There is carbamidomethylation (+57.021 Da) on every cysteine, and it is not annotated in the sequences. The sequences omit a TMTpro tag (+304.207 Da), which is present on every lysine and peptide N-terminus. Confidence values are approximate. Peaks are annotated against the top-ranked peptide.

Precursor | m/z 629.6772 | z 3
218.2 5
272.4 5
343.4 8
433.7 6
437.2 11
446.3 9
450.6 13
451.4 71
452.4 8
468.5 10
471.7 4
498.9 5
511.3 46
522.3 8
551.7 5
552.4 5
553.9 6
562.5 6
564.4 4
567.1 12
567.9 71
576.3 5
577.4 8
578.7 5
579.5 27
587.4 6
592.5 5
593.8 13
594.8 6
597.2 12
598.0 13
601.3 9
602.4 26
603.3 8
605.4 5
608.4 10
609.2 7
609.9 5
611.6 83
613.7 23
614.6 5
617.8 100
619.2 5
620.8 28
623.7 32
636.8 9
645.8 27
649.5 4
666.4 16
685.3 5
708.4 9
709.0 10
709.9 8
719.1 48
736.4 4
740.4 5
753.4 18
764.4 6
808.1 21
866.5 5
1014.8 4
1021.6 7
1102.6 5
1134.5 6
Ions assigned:
- y1, 451.4
- y2, 579.5
- y3, 666.4
- y4, 753.4
- y5, 866.5
- b4, 764.4
- b6, 1021.6
- b6++, 511.3
- b7, 1134.5
- b7++, 567.9
- b8++, 611.6
- b10++, 719.1
- y3-NH3, 649.5
- b8-H2O++, 602.4
- b9-H2O++, 645.8
- a3, 608.4
- precursor-H2O+++, 623.7
- y1 M+1, 452.4
Candidate sequences: {"EMAQQELSSQK": 0.99}
Molecular formula: C67[13C]14H137N17[15N]4O27S
Calculated mass: 1886.0065 Da
Precursor mass error: +1.8 ppm
Backbone bonds with an ion: 6 of 10
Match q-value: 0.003
Organism: Homo sapiens
Order not fixed by the main ion series: E1-Q4, Q5-E6

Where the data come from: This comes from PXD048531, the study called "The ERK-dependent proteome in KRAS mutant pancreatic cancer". Sample source (organism): Homo sapiens. Experimental condition: material: cultured cells; health: pancreatic ductal adenocarcinoma (KRAS mutant); extract: total peptides (global proteome); multiplexed conditions: SCH772984 1 uM vs vehicle (DMSO), 1 h and 24 h; fraction: 15. Digestion protease: trypsin. The spectra come from Orbitrap Fusion Lumos, and fragmentation was by CID. Fragment masses are of low resolution, good to about 0.5 m/z.